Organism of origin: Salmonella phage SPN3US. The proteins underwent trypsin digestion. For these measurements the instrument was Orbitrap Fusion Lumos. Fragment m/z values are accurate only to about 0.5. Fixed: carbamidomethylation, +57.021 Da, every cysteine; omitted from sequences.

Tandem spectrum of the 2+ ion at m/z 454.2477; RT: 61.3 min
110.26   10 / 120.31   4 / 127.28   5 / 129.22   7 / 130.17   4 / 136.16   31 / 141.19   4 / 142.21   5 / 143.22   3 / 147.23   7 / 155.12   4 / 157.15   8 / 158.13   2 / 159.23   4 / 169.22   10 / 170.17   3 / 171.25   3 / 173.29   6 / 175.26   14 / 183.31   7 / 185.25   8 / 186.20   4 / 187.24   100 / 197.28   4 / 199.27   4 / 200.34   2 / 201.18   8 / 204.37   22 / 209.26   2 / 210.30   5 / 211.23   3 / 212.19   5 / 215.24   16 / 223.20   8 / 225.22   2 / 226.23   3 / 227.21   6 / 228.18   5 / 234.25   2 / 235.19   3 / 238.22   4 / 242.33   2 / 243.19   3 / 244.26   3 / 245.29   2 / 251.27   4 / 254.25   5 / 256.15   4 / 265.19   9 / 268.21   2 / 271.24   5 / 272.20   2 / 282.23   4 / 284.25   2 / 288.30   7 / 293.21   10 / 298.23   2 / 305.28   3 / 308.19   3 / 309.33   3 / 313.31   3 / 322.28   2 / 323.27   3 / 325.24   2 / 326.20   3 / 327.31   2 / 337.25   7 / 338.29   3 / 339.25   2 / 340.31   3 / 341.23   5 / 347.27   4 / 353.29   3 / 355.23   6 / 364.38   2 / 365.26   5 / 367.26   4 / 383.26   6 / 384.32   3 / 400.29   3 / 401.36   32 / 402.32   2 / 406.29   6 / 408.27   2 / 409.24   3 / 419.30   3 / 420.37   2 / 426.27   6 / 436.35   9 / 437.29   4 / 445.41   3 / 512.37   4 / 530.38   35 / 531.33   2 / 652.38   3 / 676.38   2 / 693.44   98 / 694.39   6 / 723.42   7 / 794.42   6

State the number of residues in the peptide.
7 residues in total.

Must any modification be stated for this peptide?
The answer is no.

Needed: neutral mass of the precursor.
In daltons, 906.481, from (m/z − 1.00728) × 2.

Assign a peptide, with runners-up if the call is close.
DVYELIR - 99%

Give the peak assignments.
immonium Y = 136.16, y1-H2O = 157.15, y1 = 175.26, a2 = 187.24, b2 = 215.24, y2-NH3 = 271.24, y2 = 288.30, y3 = 401.36, y3 iso1 = 402.32, y4-H2O = 512.37, y4 = 530.38, y4 iso1 = 531.33, y5 = 693.44, y5 iso1 = 694.39